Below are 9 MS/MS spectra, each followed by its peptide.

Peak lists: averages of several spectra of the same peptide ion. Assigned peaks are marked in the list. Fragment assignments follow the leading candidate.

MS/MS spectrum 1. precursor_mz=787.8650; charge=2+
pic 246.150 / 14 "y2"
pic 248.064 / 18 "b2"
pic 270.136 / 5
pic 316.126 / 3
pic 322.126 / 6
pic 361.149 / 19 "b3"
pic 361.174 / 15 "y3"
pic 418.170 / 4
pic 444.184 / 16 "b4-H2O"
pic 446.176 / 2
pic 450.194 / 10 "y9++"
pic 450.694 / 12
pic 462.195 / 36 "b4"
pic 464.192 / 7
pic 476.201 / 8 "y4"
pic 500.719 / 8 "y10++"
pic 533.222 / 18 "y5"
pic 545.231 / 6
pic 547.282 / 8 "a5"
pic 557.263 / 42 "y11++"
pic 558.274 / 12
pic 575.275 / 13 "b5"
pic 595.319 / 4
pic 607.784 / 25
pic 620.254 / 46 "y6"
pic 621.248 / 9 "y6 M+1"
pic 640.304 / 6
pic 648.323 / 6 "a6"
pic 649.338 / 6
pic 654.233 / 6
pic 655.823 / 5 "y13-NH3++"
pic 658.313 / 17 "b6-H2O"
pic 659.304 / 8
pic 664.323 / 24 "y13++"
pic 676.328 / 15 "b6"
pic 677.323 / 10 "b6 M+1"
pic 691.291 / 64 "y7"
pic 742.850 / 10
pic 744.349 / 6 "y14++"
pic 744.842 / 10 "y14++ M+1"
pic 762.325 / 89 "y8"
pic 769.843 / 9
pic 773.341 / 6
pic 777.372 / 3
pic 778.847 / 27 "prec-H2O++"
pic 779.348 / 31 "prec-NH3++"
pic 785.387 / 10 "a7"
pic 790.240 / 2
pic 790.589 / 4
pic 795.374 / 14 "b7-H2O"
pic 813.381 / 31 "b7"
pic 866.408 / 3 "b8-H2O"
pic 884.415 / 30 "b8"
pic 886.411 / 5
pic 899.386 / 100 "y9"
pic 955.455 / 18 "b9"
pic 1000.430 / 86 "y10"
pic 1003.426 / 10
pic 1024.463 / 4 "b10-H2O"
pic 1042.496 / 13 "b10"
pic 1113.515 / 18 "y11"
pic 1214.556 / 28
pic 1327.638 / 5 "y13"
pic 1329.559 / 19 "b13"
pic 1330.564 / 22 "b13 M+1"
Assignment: SC(+57.02)ITLTHAASGDDAR
Chance of being right: 0.99
Theoretical neutral mass: 1573.7155 Da
Intensity explained: 84%
Cleavages seen: 13 of 14

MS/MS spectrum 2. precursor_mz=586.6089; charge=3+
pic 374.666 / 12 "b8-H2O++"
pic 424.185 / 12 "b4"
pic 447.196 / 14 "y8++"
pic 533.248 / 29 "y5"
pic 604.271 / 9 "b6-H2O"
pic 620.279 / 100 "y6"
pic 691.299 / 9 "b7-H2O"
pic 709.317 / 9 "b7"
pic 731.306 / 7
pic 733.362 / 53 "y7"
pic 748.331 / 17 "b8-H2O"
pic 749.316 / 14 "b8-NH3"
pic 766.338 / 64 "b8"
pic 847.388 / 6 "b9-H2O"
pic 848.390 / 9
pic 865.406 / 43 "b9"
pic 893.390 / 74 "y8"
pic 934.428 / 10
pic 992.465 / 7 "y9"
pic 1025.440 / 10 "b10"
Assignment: QHSAPTSGVC(+57.02)ISPSSDK
Chance of being right: 0.90
Theoretical neutral mass: 1756.8050 Da
Intensity explained: 95%
Cleavages seen: 7 of 16

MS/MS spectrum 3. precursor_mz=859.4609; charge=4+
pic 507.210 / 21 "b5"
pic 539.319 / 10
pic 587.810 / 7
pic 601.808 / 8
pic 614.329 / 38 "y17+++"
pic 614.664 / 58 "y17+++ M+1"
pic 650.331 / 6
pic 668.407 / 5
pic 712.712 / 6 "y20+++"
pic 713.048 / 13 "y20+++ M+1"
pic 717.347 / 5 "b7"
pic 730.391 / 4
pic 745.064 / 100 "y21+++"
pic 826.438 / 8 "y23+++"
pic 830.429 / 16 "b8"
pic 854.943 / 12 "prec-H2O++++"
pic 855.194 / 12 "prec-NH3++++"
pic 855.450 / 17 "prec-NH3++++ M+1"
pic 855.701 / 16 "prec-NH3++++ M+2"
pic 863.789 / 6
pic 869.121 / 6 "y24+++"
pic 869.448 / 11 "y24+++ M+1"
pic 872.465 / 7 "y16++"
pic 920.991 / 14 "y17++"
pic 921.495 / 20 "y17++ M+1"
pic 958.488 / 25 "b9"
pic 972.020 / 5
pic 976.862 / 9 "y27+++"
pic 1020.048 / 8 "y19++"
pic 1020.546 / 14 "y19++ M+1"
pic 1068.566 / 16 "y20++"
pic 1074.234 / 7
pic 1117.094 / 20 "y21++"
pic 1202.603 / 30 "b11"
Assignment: SQYGAPLLQPFPPPTPPPSLTPAHSERPVVTR
Chance of being right: 0.90
Theoretical neutral mass: 3433.8147 Da
Intensity explained: 90%
Cleavages seen: 9 of 31

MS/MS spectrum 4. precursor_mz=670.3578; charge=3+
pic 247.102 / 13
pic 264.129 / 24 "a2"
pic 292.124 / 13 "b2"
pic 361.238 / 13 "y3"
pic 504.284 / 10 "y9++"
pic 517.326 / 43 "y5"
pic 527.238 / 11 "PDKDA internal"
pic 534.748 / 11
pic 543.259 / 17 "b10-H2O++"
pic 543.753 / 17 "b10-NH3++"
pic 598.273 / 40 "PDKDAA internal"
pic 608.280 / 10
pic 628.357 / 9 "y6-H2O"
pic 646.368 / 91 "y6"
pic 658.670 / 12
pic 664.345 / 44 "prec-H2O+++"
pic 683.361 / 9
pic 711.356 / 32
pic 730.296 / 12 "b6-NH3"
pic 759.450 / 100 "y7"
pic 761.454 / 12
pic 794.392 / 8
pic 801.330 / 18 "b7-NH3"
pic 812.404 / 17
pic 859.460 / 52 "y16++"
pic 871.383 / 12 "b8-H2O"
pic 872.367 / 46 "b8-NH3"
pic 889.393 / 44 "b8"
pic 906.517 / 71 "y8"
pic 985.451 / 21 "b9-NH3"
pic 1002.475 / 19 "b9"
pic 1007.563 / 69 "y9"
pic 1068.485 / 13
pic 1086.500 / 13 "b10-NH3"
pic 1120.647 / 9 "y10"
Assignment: QYPDKDAAITFLEGVITK
Chance of being right: 0.90
Theoretical neutral mass: 2008.0517 Da
Intensity explained: 86%
Cleavages seen: 8 of 17

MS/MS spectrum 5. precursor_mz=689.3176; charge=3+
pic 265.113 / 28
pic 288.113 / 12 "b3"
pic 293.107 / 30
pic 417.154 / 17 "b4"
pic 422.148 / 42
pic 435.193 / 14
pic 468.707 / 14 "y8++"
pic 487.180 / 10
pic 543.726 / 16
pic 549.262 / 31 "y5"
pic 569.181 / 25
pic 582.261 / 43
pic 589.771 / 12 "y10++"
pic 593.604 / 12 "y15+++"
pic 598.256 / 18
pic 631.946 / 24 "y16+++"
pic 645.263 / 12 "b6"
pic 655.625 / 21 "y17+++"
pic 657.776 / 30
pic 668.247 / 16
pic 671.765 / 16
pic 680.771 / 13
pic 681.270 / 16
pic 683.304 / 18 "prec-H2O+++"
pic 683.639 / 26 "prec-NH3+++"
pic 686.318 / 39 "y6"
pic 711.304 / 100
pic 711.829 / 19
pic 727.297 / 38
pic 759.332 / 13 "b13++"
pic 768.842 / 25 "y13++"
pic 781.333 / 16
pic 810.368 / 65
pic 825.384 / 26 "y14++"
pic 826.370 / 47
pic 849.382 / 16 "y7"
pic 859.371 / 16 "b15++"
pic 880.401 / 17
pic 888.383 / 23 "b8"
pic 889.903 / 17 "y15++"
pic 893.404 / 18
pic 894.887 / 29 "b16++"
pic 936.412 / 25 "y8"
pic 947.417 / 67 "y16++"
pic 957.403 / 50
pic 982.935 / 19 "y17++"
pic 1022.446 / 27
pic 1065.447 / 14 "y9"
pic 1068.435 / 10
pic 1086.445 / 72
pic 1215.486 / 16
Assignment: TADELDKDLESYHAEAMK
Chance of being right: 0.99
Theoretical neutral mass: 2064.9310 Da
Intensity explained: 39%
Cleavages seen: 14 of 17

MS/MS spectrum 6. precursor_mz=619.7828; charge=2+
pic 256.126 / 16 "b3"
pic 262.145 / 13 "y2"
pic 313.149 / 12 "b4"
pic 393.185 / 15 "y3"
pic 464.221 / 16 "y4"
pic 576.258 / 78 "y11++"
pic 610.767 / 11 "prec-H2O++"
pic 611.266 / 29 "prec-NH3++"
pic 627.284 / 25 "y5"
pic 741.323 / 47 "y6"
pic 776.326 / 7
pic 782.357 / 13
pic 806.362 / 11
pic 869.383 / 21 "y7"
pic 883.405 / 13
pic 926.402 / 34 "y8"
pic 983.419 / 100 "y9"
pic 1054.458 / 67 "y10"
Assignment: SPAGGQNYAMSR
Chance of being right: 0.99
Theoretical neutral mass: 1237.5510 Da
Intensity explained: 92%
Cleavages seen: 10 of 11

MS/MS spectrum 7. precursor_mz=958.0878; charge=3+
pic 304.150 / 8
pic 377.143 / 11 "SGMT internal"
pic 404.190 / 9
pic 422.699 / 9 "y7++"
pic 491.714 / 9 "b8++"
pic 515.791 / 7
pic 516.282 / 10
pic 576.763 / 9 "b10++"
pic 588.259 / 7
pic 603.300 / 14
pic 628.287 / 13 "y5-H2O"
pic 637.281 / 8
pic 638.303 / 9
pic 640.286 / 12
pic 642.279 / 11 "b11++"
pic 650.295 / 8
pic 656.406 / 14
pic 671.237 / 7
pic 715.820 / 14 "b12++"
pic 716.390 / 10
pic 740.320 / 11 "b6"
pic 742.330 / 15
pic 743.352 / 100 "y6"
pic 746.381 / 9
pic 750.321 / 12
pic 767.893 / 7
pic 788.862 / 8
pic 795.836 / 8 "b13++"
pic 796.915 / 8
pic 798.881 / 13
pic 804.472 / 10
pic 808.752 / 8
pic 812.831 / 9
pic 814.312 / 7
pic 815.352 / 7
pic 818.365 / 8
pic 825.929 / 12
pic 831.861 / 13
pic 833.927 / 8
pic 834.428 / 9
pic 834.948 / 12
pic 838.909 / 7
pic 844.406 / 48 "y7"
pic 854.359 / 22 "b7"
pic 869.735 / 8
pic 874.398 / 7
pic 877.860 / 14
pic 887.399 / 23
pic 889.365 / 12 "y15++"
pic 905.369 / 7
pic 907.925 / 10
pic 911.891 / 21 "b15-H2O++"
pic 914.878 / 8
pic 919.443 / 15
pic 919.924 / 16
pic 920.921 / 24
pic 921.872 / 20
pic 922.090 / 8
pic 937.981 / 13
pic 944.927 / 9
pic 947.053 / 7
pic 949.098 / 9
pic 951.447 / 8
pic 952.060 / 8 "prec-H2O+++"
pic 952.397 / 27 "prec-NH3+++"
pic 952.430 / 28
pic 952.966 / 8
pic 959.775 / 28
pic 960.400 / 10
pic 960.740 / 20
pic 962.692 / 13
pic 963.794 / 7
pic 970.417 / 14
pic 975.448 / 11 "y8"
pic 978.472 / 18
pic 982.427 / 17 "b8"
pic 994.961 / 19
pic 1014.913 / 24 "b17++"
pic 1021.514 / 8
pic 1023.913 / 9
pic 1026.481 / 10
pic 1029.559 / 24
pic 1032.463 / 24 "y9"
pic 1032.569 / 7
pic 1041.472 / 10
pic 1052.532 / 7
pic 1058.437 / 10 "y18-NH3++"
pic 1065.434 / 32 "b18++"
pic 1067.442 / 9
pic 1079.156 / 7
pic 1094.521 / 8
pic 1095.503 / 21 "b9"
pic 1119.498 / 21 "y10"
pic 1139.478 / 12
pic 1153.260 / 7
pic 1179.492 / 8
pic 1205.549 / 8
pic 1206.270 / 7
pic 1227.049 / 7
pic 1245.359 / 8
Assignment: SWDHITNQIGMFC(+57.02)YSGMTPEQVDR
Chance of being right: 0.99
Theoretical neutral mass: 2871.2415 Da
Intensity explained: 37%
Cleavages seen: 13 of 23

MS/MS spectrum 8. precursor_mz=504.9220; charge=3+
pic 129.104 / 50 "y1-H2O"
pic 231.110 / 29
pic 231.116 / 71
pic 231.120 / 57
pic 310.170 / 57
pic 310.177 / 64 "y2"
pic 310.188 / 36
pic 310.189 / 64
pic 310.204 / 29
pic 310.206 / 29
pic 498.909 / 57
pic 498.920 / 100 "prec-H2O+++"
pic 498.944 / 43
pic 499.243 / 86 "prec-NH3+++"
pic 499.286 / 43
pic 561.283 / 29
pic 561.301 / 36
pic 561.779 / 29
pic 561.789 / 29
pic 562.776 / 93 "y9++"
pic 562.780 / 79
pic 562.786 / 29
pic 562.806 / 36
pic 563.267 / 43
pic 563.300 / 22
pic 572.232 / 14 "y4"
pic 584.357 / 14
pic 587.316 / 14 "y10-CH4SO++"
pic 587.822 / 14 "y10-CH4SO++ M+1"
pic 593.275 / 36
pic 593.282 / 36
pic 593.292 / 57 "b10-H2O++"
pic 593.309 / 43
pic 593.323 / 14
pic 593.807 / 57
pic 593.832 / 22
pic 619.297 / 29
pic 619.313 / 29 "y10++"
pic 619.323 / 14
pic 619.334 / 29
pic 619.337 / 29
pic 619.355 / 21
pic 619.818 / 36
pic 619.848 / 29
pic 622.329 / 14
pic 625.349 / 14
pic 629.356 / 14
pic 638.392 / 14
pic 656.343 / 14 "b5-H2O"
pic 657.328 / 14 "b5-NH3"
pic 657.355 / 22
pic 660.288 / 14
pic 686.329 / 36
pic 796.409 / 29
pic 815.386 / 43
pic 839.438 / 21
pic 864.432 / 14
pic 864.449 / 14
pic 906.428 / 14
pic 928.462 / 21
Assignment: QFIERPGIM(+15.99)DYK
Chance of being right: 0.90
Theoretical neutral mass: 1511.7443 Da
Intensity explained: 26%
Cleavages seen: 4 of 11

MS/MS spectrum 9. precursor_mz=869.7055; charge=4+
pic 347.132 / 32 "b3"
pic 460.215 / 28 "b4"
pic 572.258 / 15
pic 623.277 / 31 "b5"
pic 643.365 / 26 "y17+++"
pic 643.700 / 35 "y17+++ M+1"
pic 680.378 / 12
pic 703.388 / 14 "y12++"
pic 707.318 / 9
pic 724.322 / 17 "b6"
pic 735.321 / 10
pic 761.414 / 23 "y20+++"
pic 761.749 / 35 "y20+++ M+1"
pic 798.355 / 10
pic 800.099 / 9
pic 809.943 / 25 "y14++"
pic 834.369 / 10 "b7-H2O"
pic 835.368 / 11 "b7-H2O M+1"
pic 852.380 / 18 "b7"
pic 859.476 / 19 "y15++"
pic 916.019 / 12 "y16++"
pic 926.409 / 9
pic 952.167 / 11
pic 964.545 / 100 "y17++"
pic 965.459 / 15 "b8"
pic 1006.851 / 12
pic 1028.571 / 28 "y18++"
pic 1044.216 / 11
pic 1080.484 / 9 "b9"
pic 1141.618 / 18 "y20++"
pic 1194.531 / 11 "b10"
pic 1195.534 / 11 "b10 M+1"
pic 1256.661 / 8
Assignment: SC(+57.02)VLYTQLDNPEQPLVNVEVVAHVTRPELR
Chance of being right: 0.90
Theoretical neutral mass: 3474.7929 Da
Intensity explained: 82%
Cleavages seen: 14 of 29

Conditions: The sample comes from Zea mays. Fragment ions were generated by CID.